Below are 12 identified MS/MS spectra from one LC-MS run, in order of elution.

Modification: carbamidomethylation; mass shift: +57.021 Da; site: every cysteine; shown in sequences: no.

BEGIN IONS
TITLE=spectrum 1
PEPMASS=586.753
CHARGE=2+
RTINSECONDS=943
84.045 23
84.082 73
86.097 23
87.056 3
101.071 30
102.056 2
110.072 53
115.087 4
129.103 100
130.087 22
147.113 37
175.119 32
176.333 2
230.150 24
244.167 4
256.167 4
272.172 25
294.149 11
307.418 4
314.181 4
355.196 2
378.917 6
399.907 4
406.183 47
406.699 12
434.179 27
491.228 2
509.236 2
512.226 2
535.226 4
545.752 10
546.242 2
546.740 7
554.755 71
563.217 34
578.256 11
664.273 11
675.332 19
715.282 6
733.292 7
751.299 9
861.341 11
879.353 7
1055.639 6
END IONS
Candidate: (-17.03)-QANHETSQM(+15.99)K
Match confidence: 99%
Modified residues: cyclisation to pyroglutamate on the N-terminus and oxidation on M9 | Chemical formula: C46H73N15O19S | Cleavages seen: 6 of 9
Matched peaks:
84.045	a(1)
84.082	imm. K-NH3
87.056	imm. N
101.071	imm. Q
102.056	imm. E
110.072	imm. H
129.103	y(1)-H2O
130.087	y(1)-NH3
147.113	y(1)
230.150	y(2)-CH4SO
294.149	y(2)
406.183	a(4)
434.179	b(4)
491.228	y(4)-H2O
509.236	y(4)
535.226	a(5)
554.755	prec-CH4SO++
563.217	b(5)
664.273	b(6)
675.332	y(6)-CH4SO
733.292	b(7)-H2O
751.299	b(7)
861.341	b(8)-H2O
879.353	b(8)

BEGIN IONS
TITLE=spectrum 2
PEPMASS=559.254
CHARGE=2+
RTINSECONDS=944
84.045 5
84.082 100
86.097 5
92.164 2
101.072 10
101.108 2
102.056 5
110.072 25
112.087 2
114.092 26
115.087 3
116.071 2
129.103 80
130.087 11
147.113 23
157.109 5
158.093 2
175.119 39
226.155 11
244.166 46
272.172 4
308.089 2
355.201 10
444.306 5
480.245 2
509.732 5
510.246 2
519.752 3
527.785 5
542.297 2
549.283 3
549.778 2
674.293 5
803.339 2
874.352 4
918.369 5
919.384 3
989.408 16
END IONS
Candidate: KADEDGEEPK
Match confidence: 99%
Modified residues: none | Chemical formula: C45H72N12O21 | Cleavages seen: 6 of 9
Matched peaks:
84.045	imm. E-H2O
84.082	imm. K-NH3
101.108	a(1)
102.056	imm. E
129.103	y(1)-H2O
130.087	y(1)-NH3
147.113	y(1)
226.155	y(2)-H2O
244.166	y(2)
355.201	y(3)-H2O
674.293	y(6)
803.339	y(7)
874.352	b(8)
918.369	y(8)
989.408	y(9)

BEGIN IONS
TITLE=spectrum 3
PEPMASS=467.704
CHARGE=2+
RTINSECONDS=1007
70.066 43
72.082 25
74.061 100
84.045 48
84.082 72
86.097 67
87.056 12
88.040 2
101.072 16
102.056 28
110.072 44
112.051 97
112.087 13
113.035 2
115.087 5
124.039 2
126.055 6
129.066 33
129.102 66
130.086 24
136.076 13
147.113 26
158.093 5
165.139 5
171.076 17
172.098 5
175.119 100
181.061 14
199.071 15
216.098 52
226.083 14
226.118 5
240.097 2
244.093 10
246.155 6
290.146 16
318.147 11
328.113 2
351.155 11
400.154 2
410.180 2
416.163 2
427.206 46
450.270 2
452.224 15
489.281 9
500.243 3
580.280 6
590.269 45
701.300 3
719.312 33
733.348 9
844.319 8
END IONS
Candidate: TNEYHDR
Match confidence: 99%
Modified residues: none | Chemical formula: C38H55N13O15 | Cleavages seen: 5 of 6
Matched peaks:
74.061	a(1)
84.045	imm. E-H2O
87.056	imm. N
88.040	imm. D
102.056	imm. E
110.072	imm. H
112.087	imm. R-NH3
136.076	imm. Y
158.093	y(1)-NH3
175.119	y(1)
199.071	b(2)-NH3
216.098	b(2)
290.146	y(2)
328.113	b(3)-NH3
351.155	y(5)-H2O++
410.180	y(3)-NH3
427.206	y(3)
590.269	y(4)
701.300	y(5)-H2O
719.312	y(5)

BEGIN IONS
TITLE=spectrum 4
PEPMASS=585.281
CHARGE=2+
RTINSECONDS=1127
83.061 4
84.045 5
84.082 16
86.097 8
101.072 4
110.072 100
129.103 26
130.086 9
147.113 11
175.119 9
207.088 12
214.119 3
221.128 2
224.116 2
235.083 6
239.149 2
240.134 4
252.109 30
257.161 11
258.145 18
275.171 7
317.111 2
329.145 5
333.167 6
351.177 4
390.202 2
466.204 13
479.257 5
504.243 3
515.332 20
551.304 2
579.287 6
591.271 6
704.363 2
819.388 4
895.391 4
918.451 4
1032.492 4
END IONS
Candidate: HNVDISNDQK
Match confidence: 99%
Modified residues: none | Chemical formula: C47H76N16O19 | Cleavages seen: 9 of 9
Matched peaks:
84.045	imm. Q-NH3
84.082	imm. K-NH3
86.097	imm. L/I
101.072	imm. Q
110.072	imm. H
129.103	y(1)-H2O
130.086	y(1)-NH3
147.113	y(1)
214.119	internal NV
224.116	a(2)
235.083	b(2)-NH3
252.109	b(2)
257.161	y(2)-H2O
258.145	y(2)-NH3
275.171	y(2)
317.111	internal SND
329.145	internal NVD
333.167	b(3)-H2O
351.177	b(3)
390.202	y(3)
466.204	b(4)
504.243	y(4)
579.287	b(5)
591.271	y(5)
704.363	y(6)
819.388	y(7)
895.391	b(8)
918.451	y(8)
1032.492	y(9)

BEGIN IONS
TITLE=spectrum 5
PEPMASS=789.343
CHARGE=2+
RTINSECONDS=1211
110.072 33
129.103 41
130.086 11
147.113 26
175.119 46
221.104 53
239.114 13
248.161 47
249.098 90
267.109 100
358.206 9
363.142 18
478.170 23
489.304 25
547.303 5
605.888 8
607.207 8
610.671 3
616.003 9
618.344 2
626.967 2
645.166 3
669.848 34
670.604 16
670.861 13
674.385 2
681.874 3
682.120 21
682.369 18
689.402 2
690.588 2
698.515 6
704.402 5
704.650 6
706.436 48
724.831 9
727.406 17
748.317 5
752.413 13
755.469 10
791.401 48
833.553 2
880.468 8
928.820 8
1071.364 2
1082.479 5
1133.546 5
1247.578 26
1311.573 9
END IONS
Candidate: EHNDESTM(+15.99)ELQTK
Match confidence: 99%
Modified residues: oxidation on M8 | Chemical formula: C62H100N18O28S | Cleavages seen: 5 of 12
Matched peaks:
110.072	imm. H
129.103	y(1)-H2O
130.086	y(1)-NH3
147.113	y(1)
239.114	a(2)
248.161	y(2)
249.098	b(2)-H2O
267.109	b(2)
358.206	y(3)-H2O
363.142	b(3)-H2O
478.170	b(4)-H2O
489.304	y(4)
607.207	b(5)-H2O
618.344	y(5)
1071.364	b(9)-H2O
1247.578	y(11)-CH4SO
1311.573	y(11)

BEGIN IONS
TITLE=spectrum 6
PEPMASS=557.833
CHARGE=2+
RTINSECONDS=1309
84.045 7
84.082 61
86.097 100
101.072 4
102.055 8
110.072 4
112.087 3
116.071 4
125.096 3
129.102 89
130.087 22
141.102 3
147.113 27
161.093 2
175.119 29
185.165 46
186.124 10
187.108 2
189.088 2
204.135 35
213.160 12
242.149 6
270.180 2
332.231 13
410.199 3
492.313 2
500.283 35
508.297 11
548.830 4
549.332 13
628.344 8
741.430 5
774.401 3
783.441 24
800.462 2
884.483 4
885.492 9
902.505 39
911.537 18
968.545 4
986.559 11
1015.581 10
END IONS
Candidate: VLGLREDKGK
Match confidence: 99%
Modified residues: none | Chemical formula: C48H87N15O15 | Cleavages seen: 6 of 9
Matched peaks:
84.045	imm. E-H2O
84.082	imm. K-NH3
86.097	imm. L/I
102.055	imm. E
112.087	imm. R-NH3
129.102	y(1)-H2O
130.087	y(1)-NH3
147.113	y(1)
185.165	a(2)
186.124	y(2)-H2O
187.108	y(2)-NH3
204.135	y(2)
213.160	b(2)
270.180	b(3)
332.231	y(3)
508.297	y(9)++
548.830	prec-H2O++
783.441	b(7)
884.483	y(8)-H2O
885.492	y(8)-NH3
902.505	y(8)
911.537	b(8)
968.545	b(9)
1015.581	y(9)

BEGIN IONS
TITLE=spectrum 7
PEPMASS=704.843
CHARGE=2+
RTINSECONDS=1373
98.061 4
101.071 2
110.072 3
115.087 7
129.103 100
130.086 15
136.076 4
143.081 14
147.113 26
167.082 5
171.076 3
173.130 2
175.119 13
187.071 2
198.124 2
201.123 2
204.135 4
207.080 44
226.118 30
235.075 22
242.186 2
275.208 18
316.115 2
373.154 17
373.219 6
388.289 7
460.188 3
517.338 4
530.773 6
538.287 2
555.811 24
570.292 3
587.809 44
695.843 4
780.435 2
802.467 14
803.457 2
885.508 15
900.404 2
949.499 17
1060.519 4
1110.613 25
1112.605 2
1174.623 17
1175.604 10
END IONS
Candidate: M(+15.99)SPQM(+15.99)VGEELKK
Match confidence: 99%
Modified residues: oxidation on M1 and oxidation on M5 | Chemical formula: C58H101N15O21S2 | Cleavages seen: 7 of 11
Matched peaks:
101.071	imm. Q
129.103	y(1)-H2O
130.086	y(1)-NH3
147.113	y(1)
171.076	b(2)-CH4SO
187.071	internal GE
198.124	internal PQ-CO
207.080	a(2)
226.118	internal PQ
235.075	b(2)
242.186	internal LK
275.208	y(2)
316.115	internal GEE
373.154	internal PQM(+15.99)
388.289	y(3)
460.188	b(4)
517.338	y(4)
530.773	y(9)-NH3++
555.811	y(10)-CH4SO++
587.809	y(10)++
695.843	prec-H2O++
802.467	y(7)
885.508	y(8)-CH4SO
949.499	y(8)
1060.519	y(9)-NH3
1110.613	y(10)-CH4SO
1174.623	y(10)

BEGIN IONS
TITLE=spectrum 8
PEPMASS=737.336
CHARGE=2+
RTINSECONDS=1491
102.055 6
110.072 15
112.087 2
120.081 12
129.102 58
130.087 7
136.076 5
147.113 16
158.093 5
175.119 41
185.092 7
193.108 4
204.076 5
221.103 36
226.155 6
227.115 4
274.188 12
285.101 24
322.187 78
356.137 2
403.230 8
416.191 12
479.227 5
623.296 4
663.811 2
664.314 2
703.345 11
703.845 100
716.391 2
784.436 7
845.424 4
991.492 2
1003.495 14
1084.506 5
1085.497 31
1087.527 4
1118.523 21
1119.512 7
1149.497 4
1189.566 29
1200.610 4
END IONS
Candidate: M(+15.99)HADSAEVVDEVR
Match confidence: 99%
Modified residues: oxidation on M1 | Chemical formula: C59H96N18O24S | Cleavages seen: 9 of 12
Matched peaks:
102.055	imm. E
110.072	imm. H
112.087	imm. R-NH3
158.093	y(1)-NH3
175.119	y(1)
221.103	b(2)-CH4SO
274.188	y(2)
285.101	b(2)
356.137	b(3)
403.230	y(3)
663.811	y(12)++
664.314	y(12)++ isotope
716.391	y(6)
845.424	y(7)
1003.495	y(9)
1118.523	y(10)
1189.566	y(11)

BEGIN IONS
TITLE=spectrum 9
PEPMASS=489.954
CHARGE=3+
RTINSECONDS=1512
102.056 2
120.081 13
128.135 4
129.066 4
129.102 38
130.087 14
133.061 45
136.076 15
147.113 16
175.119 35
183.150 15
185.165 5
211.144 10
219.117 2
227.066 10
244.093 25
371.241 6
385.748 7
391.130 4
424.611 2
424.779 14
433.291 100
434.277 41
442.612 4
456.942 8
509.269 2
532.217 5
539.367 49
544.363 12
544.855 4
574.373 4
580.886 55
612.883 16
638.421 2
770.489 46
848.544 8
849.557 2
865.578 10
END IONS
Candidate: DQM(+15.99)VIPIKRPVR
Match confidence: 90%
Modified residues: oxidation on M3 | Chemical formula: C64H114N20O17S | Cleavages seen: 5 of 11
Matched peaks:
175.119	y(1)
183.150	internal IP-CO
211.144	internal IP
227.066	b(2)-NH3
244.093	b(2)
371.241	y(3)
391.130	b(3)
424.779	y(7)-NH3++
433.291	y(7)++
539.367	y(9)++
580.886	y(10)-CH4SO++
612.883	y(10)++
848.544	y(7)-NH3
865.578	y(7)

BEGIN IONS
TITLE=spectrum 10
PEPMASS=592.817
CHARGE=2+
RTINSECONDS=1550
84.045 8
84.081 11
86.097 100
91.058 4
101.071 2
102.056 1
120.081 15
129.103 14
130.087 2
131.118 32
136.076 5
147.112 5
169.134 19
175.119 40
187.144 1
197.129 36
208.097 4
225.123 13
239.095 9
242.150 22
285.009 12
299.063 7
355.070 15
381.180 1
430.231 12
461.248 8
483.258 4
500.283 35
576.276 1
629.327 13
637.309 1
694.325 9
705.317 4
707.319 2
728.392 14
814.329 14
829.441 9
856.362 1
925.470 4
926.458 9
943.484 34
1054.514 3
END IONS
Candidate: LQNTVEPLDR
Match confidence: 99%
Modified residues: none | Chemical formula: C50H85N15O18 | Cleavages seen: 6 of 9
Matched peaks:
84.045	imm. E-H2O
86.097	imm. L/I
101.071	imm. Q
102.056	imm. E
175.119	y(1)
225.123	b(2)-NH3
242.150	b(2)
483.258	y(4)-NH3
500.283	y(4)
629.327	y(5)
728.392	y(6)
829.441	y(7)
925.470	y(8)-H2O
926.458	y(8)-NH3
943.484	y(8)
1054.514	y(9)-NH3

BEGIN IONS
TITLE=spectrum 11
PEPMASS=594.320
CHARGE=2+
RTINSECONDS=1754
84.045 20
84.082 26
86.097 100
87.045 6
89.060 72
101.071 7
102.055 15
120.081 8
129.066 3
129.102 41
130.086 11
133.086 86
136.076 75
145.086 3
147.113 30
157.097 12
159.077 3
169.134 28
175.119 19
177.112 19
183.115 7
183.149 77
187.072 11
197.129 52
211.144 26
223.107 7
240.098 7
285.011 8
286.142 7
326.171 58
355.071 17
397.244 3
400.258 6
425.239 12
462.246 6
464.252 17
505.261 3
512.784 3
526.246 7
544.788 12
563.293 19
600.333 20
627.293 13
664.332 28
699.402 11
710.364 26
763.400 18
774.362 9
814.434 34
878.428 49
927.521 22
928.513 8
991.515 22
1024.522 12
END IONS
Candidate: VPLDVAEGM(+15.99)IK
Match confidence: 99%
Modified residues: oxidation on M9 | Chemical formula: C52H90N12O17S | Cleavages seen: 7 of 10
Matched peaks:
84.045	imm. E-H2O
84.082	imm. K-NH3
86.097	imm. L/I
102.055	imm. E
129.102	y(1)-H2O
130.086	y(1)-NH3
147.113	y(1)
169.134	a(2)
197.129	b(2)
286.142	internal DVA
326.171	internal PLD
397.244	a(4)
400.258	y(4)-CH4SO
425.239	b(4)
464.252	y(4)
512.784	y(10)-CH4SO++
544.788	y(10)++
600.333	y(6)-CH4SO
664.332	y(6)
699.402	y(7)-CH4SO
763.400	y(7)
814.434	y(8)-CH4SO
878.428	y(8)
927.521	y(9)-CH4SO
991.515	y(9)

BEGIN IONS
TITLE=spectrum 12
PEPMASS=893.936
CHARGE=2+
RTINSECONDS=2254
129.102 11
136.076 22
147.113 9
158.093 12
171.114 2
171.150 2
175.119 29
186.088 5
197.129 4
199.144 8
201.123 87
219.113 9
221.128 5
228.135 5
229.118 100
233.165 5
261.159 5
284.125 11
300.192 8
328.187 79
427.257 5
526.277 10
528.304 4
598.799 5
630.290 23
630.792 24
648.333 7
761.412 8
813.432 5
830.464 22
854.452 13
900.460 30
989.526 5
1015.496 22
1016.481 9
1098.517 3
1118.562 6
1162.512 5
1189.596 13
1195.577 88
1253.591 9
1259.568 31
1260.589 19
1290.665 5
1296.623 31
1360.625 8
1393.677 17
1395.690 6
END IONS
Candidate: DIVVTPM(+15.99)DSSSLGFFR
Match confidence: 99%
Modified residues: oxidation on M7 | Chemical formula: C79H123N19O26S | Cleavages seen: 10 of 15
Matched peaks:
158.093	y(1)-NH3
171.114	internal LG
171.150	internal VV-CO
175.119	y(1)
199.144	internal VV
201.123	a(2)
229.118	b(2)
300.192	a(3)
328.187	b(3)
427.257	b(4)
526.277	y(4)
528.304	b(5)
630.290	y(11)++
630.792	y(11)++ isotope
813.432	y(7)
900.460	y(8)
1015.496	y(9)
1098.517	y(10)-CH4SO
1162.512	y(10)
1195.577	y(11)-CH4SO
1259.568	y(11)
1296.623	y(12)-CH4SO
1360.625	y(12)
1395.690	y(13)-CH4SO

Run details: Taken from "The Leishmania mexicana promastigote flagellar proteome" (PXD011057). The biological material was derived from Leishmania mexicana MHOM/GT/2001/U1103. The sample: run type: fraction series; time: promastigote stage; material: deflagellated cell bodies; extract: detergent-soluble (1% octylglucoside supernatant); fraction: gel slice 3. Proteins were proteolysed with trypsin. The experiment used Q Exactive as its mass spectrometer.